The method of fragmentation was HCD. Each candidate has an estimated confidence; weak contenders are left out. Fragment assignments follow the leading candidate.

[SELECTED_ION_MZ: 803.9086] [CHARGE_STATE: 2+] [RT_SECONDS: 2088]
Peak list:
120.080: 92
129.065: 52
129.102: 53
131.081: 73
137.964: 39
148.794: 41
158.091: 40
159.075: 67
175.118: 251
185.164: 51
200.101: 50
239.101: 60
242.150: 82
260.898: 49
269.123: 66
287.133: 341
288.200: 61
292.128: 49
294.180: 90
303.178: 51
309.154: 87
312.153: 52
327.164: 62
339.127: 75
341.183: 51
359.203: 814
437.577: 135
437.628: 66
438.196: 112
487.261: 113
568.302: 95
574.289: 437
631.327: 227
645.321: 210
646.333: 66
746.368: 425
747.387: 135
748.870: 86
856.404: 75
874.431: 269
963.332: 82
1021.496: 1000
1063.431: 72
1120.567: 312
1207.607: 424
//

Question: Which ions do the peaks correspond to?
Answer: 175.118 -> y1 +R | 359.203 -> y3 +PS | 487.261 -> y4 +Q | 574.289 -> y5 +S | 645.321 -> y6 +A | 746.368 -> y7 +T | 874.431 -> y8 +Q | 1021.496 -> y9 +F | 1207.607 -> y11 +SV | 159.075 -> b2 +SA | 287.133 -> b3 +Q | 1120.567 -> b11 | 158.091 -> y1-17 | 269.123 -> b3-18 | 568.302 -> b6-18 | 131.081 -> a2 | 200.101 -> int AQ | 242.150 -> int QL | 120.080 -> Imm-F

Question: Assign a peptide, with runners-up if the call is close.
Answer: SAQLSVFQTASQPSR (very high, 99%)

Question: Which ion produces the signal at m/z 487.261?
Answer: m/z 487.261 is labelled y4, which refers to the last 4 residues (QPSR), charge 1+.